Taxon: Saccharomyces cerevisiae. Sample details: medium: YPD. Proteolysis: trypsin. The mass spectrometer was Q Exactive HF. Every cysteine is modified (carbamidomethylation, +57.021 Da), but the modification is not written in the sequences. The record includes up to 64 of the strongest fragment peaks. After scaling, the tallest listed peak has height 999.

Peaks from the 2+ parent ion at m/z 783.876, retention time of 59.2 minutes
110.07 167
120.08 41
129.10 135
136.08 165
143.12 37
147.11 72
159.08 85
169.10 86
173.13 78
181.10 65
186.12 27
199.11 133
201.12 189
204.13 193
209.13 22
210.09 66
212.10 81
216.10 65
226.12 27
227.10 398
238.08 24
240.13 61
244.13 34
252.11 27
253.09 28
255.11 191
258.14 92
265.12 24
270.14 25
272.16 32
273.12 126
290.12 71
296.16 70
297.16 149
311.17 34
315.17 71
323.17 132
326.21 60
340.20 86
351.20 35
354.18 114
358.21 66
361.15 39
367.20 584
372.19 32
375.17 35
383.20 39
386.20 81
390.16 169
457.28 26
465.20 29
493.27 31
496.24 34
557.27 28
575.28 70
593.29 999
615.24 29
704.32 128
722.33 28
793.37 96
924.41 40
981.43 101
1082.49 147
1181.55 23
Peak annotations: 129.10 y1-H2O; 136.08 imm. Y; 147.11 y1; 159.08 internal SA; 173.13 internal IS-CO; 186.12 y2-H2O; 199.11 internal EP-CO; 201.12 internal IS; 204.13 y2; 227.10 internal EP; 240.13 internal GIS-H2O; 258.14 internal GIS; 272.16 internal ISA; 290.12 internal TGM; 297.16 b4-H2O; 315.17 b4; 358.21 a5; 361.15 internal TGMA; 367.20 y3; 386.20 b5; 390.16 internal PEY; 496.24 y4; 575.28 y5-H2O; 593.29 y5; 704.32 y6-H2O; 722.33 y6; 793.37 y7; 924.41 y8; 981.43 y9; 1082.49 y10; 1181.55 y11
Sequence: GGISAVTGMAEPEYGK
Posterior probability: 0.99
Could also be: none
Mods: none
Formula: C67H107N17O24S
Theoretical neutral mass: 1565.7396 Da
Share of listed intensity explained: 70%
Protein's organism: Saccharomyces cerevisiae
Observed mass: 1565.737 Da
Order taken from the database: G1-S4